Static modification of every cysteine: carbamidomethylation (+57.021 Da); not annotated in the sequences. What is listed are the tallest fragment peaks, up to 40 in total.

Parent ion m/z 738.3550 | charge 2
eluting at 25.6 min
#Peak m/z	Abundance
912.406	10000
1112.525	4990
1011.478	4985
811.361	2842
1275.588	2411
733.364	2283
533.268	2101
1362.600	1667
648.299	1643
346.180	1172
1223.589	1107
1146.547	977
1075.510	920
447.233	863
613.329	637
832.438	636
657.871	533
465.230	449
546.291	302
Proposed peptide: LSYTVTYDAEASR [99%]
Mods: none | Elemental formula: C64H98N16O24 | Theoretical neutral mass: 1474.6940 Da | Cleavages seen: 7 of 12 | Precursor neutral mass: 1474.695 Da | Stretches of unproven order: L1-S2, A9-R13
Explained peaks: 346.180 = b(3)-H2O+, 465.230 = b(4)+, 533.268 = y(5)+, 546.291 = b(5)-H2O+, 648.299 = y(6)+, 811.361 = y(7)+, 912.406 = y(8)+, 1011.478 = y(9)+, 1112.525 = y(10)+, 1275.588 = y(11)+

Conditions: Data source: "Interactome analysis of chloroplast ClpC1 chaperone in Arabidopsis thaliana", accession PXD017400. Source species: Arabidopsis thaliana. The proteins were cleaved with trypsin. Measurements were performed with Q Exactive as the instrument.